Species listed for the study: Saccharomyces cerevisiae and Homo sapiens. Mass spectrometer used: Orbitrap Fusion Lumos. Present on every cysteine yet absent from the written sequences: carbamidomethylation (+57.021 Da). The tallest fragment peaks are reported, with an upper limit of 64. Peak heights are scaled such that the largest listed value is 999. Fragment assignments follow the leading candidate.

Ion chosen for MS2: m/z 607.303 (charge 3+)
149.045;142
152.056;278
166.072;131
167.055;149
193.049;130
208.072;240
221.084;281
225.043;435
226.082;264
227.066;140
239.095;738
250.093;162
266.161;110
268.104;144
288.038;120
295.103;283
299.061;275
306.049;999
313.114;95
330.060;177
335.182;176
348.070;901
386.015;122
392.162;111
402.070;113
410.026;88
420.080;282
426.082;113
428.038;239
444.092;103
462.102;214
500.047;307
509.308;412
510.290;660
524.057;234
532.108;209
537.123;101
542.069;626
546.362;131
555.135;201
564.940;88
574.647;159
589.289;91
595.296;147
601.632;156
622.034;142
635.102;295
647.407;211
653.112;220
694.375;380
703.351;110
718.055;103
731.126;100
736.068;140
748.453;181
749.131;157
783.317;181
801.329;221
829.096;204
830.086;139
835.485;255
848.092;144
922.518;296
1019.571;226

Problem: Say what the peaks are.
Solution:
546.362	y5
647.407	y6 +T
748.453	y7 +T
835.485	y8 +S
922.518	y9 +S
1019.571	y10 +P
510.290	y10++
694.375	y14++
266.161	b2 +KH
801.329	b7
335.182	b3-H3PO4
703.351	b7-H3PO4
783.317	b7-H2O
392.162	b7-H2O++
574.647	precursor-H3PO4+++
601.632	precursor-NH3+++

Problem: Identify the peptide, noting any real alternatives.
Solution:
- KHS[Phospho]PPSSPSSTTTLGKK - 0.98

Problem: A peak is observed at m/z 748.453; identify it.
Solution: m/z 748.453 corresponds to y7, i.e. the last 7 residues (TTTLGKK), charge 1+.

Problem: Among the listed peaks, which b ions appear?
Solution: b2 and b7.